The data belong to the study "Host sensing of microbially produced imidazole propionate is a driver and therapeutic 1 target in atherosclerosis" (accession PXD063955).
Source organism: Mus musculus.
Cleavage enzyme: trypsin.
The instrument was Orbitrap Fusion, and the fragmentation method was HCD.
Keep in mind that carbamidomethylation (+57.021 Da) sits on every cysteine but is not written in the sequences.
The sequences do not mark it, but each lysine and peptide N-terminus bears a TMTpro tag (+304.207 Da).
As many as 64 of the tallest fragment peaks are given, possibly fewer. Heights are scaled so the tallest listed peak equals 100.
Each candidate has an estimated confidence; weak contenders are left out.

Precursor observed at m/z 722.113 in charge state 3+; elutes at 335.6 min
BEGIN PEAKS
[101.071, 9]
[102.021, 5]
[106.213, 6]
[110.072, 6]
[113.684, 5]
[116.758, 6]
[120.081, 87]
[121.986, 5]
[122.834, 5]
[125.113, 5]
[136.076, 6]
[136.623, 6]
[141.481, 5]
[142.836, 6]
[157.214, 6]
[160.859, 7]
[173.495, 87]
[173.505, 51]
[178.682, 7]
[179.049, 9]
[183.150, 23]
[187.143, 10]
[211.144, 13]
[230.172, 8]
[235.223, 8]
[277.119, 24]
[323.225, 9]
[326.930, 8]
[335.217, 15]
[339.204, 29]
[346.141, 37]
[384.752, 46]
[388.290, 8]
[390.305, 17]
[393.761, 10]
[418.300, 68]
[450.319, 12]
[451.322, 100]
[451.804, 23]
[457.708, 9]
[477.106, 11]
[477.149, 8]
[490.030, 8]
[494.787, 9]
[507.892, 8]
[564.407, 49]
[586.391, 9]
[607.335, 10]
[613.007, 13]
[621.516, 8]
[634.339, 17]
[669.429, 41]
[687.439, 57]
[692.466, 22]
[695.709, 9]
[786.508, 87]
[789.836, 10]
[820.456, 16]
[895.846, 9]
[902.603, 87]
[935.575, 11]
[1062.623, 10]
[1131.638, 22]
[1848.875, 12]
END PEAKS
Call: LPATVFESLPLQIK (0.99)
PTMs: only the fixed ones; Chemical formula: C90[13C]14H172N18[15N]4O26; Calculated mass: 2163.3164 Da; Matched intensity: 58%; Bonds covered: 9 of 13; From protein: Type II inositol 3,4-bisphosphate 4-phosphatase (Inpp4b, Q6P1Y8); Position in protein: 707-720; Protein's organism: Mus musculus; Measured neutral mass: 2163.317 Da
Peaks accounted for: y1 at 451.322, immonium F at 120.081, b5 at 786.508, y5 at 902.603, b1 at 418.300, b4 at 687.439, y2 at 564.407, b4-H2O at 669.429, int(PLQ) at 339.204, int(FE) at 277.119, y5++ at 451.804, int(LP-CO) at 183.150, y3 at 692.466, b8-H2O at 1131.638, a1 at 390.305, int(LP) at 211.144, b7 at 1062.623, b3 at 586.391, immonium Q at 101.071